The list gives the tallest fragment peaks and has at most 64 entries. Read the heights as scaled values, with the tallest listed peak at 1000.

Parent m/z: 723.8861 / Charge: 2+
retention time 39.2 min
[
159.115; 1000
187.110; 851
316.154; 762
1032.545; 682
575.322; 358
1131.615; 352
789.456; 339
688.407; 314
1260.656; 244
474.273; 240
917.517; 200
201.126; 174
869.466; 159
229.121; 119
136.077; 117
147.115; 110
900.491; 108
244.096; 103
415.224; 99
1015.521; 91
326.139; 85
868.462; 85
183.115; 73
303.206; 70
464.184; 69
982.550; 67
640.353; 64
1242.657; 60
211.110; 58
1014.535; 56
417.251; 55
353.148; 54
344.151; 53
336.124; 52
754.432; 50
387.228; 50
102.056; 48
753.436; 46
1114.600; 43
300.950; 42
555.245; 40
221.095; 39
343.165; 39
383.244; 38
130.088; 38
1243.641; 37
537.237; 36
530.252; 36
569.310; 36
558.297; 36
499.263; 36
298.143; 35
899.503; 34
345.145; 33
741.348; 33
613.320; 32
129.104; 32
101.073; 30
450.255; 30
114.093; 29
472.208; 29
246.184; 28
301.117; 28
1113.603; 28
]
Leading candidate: SVEVDQTLTGNGVK
Chance of being right: 99%
Mods: none | Formula: C60H103N17O24 | Mass error: +14.8 ppm | Matched intensity: 85% | Backbone bonds with an ion: 12 of 13 | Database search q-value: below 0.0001 | Residues the ladder does not order: S1-V2
Peak labels:
m/z 147.115: y1
m/z 246.184: y2
m/z 303.206: y3
m/z 417.251: y4
m/z 474.273: y5
m/z 575.322: y6
m/z 688.407: y7
m/z 789.456: y8
m/z 917.517: y9
m/z 1032.545: y10
m/z 1131.615: y11
m/z 1260.656: y12
m/z 187.110: b2
m/z 316.154: b3
m/z 415.224: b4
m/z 530.252: b5
m/z 129.104: y1-H2O
m/z 130.088: y1-NH3
m/z 558.297: y6-NH3
m/z 899.503: y9-H2O
m/z 900.491: y9-NH3
m/z 450.255: y9-H2O^2
m/z 1014.535: y10-H2O
m/z 1015.521: y10-NH3
m/z 1113.603: y11-H2O
m/z 1242.657: y12-H2O
m/z 1243.641: y12-NH3
m/z 298.143: b3-H2O
m/z 741.348: b7-H2O
m/z 159.115: a2
m/z 387.228: a4
m/z 201.126: int(VE-CO)
m/z 211.110: int(VE-H2O)
m/z 229.121: int(VE)
m/z 244.096: int(DQ)
m/z 326.139: int(EVD-H2O)
m/z 343.165: int(VDQ)
m/z 344.151: int(EVD)
m/z 345.145: int(DQT)
m/z 472.208: int(EVDQ)
m/z 101.073: Imm-Q
m/z 102.056: Imm-E
Further peaks fit a co-eluting peptide: YGDQIDIAADHVK, 2+, precursor 722.87. Ions: b2 221.095, b3 336.124, y3 383.244, b4 464.184, y5 569.310, y6 640.353, y7 753.436, y8 868.462

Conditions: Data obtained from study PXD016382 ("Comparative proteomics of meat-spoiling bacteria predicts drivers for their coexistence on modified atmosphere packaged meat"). Experimental condition: material: bacterial cells; medium: meat simulation medium; time: exponential growth phase. Digestion of the proteins employed trypsin. Instrument and fragmentation method: Q Exactive HF-X, HCD.